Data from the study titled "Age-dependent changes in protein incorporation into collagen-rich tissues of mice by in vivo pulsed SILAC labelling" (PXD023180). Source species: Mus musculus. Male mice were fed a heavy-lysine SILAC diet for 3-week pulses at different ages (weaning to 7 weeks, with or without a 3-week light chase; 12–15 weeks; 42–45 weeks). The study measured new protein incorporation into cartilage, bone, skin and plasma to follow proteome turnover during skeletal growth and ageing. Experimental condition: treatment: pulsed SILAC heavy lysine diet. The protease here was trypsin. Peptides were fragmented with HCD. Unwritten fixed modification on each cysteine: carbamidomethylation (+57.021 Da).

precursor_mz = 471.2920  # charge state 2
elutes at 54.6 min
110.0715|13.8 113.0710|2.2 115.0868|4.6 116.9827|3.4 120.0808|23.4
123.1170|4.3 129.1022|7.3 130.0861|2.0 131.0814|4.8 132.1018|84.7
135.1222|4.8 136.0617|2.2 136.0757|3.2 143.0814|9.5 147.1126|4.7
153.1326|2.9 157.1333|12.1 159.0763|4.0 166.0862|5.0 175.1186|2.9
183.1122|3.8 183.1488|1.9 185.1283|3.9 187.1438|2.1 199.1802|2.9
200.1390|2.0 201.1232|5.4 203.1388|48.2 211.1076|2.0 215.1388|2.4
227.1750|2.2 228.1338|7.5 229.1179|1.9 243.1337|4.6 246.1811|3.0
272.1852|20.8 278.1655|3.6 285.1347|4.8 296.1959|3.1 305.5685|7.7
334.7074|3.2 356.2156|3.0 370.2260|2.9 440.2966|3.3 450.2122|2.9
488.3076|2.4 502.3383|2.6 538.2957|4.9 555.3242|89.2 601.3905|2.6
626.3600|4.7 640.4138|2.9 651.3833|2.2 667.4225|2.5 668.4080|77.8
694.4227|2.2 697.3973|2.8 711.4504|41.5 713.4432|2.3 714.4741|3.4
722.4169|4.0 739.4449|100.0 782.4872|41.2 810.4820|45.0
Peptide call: RIGLDLAAL (confidence 0.98)
Modifications: none | Molecular formula: C42H76N12O12 | Matched intensity: 74% | Cleavages seen: 5 of 8 | Protein's organism: Mus musculus | Precursor neutral mass: 940.569 Da
Annotated peaks: 115.0868 -> internal AA-CO, 132.1018 -> y1, 143.0814 -> internal AA, 185.1283 -> y2-H2O, 201.1232 -> internal LD-CO, 203.1388 -> y2, 229.1179 -> internal LD, 278.1655 -> b5^2+, 334.7074 -> b6^2+, 370.2260 -> b7^2+, 440.2966 -> b4, 538.2957 -> b5-NH3, 555.3242 -> b5, 640.4138 -> a6, 651.3833 -> b6-NH3, 668.4080 -> b6, 711.4504 -> a7, 722.4169 -> b7-NH3, 739.4449 -> b7, 782.4872 -> a8, 810.4820 -> b8